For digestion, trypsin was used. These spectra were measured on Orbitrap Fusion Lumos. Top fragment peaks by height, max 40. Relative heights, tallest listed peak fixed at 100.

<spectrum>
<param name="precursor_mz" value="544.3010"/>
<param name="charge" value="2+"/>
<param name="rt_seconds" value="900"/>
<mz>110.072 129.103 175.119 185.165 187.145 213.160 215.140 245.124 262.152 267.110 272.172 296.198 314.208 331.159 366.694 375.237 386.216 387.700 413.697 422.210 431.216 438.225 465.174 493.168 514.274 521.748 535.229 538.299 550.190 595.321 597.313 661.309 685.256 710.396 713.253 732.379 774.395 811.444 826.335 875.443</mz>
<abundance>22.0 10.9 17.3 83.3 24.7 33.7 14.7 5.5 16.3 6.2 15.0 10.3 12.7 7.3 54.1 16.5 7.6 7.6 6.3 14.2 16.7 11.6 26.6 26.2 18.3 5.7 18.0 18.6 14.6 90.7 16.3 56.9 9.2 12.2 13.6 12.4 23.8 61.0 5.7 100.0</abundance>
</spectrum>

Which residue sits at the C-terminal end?
Arginine (R)

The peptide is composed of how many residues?
It has 9 residues.

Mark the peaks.
875.44 → y7
185.17 → a2
811.44 → y7-CH4SO
661.31 → y5
213.16 → b2
187.15 → int(IT-CO)
774.40 → y6
514.27 → y4
175.12 → y1
597.31 → y5-CH4SO
272.17 → y2
215.14 → int(IT)
314.21 → b3
710.40 → y6-CH4SO
438.23 → y7++
296.20 → b3-H2O
386.22 → y3
387.70 → y6++
331.16 → y5++

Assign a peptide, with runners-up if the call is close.
VITIM[+15.9949]QNPR
ID confidence: secure, 99%

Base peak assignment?
m/z: 875.443 | Ion: y7 | Description: the last 7 residues (TIMQNPR), charge 1+